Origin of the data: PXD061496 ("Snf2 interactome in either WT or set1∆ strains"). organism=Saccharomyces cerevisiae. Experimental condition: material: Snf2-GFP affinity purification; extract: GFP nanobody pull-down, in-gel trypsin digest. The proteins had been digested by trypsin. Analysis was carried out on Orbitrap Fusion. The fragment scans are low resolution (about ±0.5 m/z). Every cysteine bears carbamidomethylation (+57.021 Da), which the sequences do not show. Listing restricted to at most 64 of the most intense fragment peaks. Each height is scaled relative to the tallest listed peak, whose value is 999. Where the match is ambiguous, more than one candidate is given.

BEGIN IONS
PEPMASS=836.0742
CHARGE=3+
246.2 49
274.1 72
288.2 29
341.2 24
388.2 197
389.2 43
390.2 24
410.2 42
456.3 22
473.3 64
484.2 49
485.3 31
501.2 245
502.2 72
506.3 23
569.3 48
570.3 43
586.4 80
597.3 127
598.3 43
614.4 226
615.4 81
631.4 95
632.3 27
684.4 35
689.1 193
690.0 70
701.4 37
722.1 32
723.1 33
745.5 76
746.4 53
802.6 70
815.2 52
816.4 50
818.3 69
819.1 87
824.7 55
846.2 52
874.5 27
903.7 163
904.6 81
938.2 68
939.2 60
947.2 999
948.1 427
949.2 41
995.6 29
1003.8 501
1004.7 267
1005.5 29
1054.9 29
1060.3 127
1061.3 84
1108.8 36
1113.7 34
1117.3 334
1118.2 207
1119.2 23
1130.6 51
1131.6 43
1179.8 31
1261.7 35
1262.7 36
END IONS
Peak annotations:
mz,ion
288.2,y2
874.5,y7
1261.7,y11
631.4,y11++
689.1,y12++
745.5,y13++
802.6,y14++
903.7,y16++
947.2,y17++
1003.8,y18++
1060.3,y19++
1117.3,y20++
274.1,b2
388.2,b3
501.2,b4
614.4,b5
701.4,b6
484.2,b4-NH3
597.3,b5-NH3
684.4,b6-NH3
246.2,a2
473.3,a4
586.4,a5
389.2,b3 isotope
502.2,b4 isotope
598.3,b5-NH3 isotope
615.4,b5 isotope
Ranking: {"CLNLISDSNIN(deam)NSSVAEKEEIR": 0.65, "CLNLISDSNINN(deam)SSVAEKEEIR": 0.15}
The peaks do not settle the modification site.